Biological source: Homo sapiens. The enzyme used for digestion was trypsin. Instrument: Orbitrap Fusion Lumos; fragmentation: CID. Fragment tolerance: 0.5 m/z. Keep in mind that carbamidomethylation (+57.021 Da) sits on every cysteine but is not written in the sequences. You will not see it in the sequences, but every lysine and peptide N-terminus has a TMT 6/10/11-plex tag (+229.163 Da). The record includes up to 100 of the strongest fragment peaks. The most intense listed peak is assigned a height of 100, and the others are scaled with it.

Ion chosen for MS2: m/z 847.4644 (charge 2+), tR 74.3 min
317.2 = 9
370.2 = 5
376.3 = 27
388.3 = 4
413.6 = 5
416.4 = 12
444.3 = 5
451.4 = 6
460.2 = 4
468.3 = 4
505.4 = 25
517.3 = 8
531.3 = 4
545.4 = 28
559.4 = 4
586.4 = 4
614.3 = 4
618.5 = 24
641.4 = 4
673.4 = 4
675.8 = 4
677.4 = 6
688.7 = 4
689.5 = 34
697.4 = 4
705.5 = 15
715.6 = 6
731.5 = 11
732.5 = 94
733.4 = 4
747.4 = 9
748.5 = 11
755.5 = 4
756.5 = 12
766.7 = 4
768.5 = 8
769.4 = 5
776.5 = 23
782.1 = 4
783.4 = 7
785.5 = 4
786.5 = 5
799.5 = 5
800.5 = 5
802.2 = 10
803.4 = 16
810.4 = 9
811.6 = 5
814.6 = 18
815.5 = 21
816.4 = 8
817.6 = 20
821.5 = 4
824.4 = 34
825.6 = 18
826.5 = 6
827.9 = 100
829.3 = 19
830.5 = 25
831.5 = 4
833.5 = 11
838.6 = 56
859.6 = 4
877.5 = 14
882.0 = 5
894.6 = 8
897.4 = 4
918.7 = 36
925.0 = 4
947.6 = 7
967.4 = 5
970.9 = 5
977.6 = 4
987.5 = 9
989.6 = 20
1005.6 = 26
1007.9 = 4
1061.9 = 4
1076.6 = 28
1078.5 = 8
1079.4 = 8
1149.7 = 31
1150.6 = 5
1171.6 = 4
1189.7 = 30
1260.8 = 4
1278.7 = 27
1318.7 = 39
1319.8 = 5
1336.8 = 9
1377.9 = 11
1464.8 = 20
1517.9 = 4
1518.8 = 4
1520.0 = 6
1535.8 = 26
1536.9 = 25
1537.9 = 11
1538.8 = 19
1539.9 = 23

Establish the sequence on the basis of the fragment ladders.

The precursor, m/z 847.4644 with charge state 2+, has neutral mass 1692.914 Da.

We read the y series from the C-terminus, starting from water plus a proton (19.018):
y1 376.3: +357.3 = K(+229.16)
y2 505.4: +129.1 = E
y3 618.5: +113.1 = L/I
y4 689.5: +71.0 = A
y5 817.6: +128.1 = Q
y6 918.7: +101.1 = T
y7 989.6: +70.9 = A
y8 1149.7: +160.1 = C(+57.02)
y9 1278.7: +129.0 = E
y10 1377.9: +99.2 = V
Delta (MH+ - last y): 316.0 = S with the terminal +229.16

For the b series, read from the N-terminus and start from a proton (1.007):
b1 317.2: +316.2 = S with the terminal +229.16
b2 416.4: +99.2 = V
b3 545.4: +129.0 = E
b4 705.5: +160.1 = C(+57.02)
b5 776.5: +71.0 = A
b6 877.5: +101.0 = T
b7 1005.6: +128.1 = Q
b8 1076.6: +71.0 = A
b9 1189.7: +113.1 = L/I
b10 1318.7: +129.0 = E
Between the last b ion and the whole peptide (MH+ - H2O): 357.2 = K(+229.16)

The spectrum is assigned to SVECATQALEK, calculated mass 1692.912 Da. These steps cannot tell L from I.

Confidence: confident, 99%
Fragment ions: 317.2 [b1]; 376.3 [y1]; 388.3 [a2]; 416.4 [b2]; 505.4 [y2]; 545.4 [b3]; 618.5 [y3]; 677.4 [a4]; 689.5 [y4]; 705.5 [b4]; 748.5 [a5]; 776.5 [b5]; 799.5 [y5-H2O]; 800.5 [y5-NH3]; 817.6 [y5]; 838.6 [precursor-H2O++]; 859.6 [b6-H2O]; 877.5 [b6]; 918.7 [y6]; 977.6 [a7]; 987.5 [b7-H2O]; 989.6 [y7]; 1005.6 [b7]; 1076.6 [b8]; 1149.7 [y8]; 1150.6 [y8 13C]; 1189.7 [b9]; 1278.7 [y9]; 1318.7 [b10]; 1319.8 [b10 13C]; 1377.9 [y10]